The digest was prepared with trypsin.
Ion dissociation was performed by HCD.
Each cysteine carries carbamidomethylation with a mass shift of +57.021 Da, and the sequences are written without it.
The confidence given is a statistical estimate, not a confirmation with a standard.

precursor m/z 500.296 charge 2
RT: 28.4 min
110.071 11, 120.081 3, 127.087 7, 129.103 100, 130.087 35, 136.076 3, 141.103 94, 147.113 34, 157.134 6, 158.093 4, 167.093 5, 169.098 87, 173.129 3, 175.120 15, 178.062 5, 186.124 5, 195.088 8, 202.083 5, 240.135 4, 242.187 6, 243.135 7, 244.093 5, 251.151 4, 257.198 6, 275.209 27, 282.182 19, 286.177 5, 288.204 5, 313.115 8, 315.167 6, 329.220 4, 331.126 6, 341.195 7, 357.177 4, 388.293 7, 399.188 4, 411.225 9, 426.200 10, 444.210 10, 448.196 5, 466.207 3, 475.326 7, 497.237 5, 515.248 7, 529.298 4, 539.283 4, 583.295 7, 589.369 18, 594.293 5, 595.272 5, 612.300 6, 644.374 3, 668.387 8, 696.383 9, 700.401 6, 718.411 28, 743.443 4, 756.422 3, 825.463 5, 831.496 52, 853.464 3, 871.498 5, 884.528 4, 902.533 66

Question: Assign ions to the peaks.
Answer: {"y1 +K": 147.113, "y2 +K": 275.209, "y3 +L": 388.293, "y4 +S": 475.326, "y5 +N": 589.369, "y6 +E": 718.411, "y7 +L": 831.496, "y8 +A": 902.533, "b2 +PA": 169.098, "b3 +L": 282.182, "b4 +E": 411.225, "b6 +NS": 612.300, "y1-H2O": 129.103, "y1-NH3": 130.087, "y2-H2O": 257.198, "y6-H2O": 700.401, "y8-H2O": 884.528, "b6-H2O": 594.293, "b6-NH3": 595.272, "a2": 141.103, "internal-NS": 202.083, "internal-LK": 242.187, "internal-LE": 243.135, "internal-EN": 244.093, "internal-ENS-H2O": 313.115, "internal-NSL": 315.167, "internal-SLK": 329.220, "internal-ENS": 331.126, "internal-LEN": 357.177, "internal-LENS": 444.210}

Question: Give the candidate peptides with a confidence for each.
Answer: PALENSLKK (0.99)

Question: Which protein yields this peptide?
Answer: Aldo-keto reductase family 1 member C3 (AKR1C3, P42330), residues 97 to 105.

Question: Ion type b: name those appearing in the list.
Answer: b2, b3, b4 and b6.

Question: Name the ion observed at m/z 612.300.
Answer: For m/z 612.300, the assignment is b6: the first 6 residues (PALENS), charge 1+.

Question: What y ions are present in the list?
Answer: y1, y2, y3, y4, y5, y6, y7 and y8.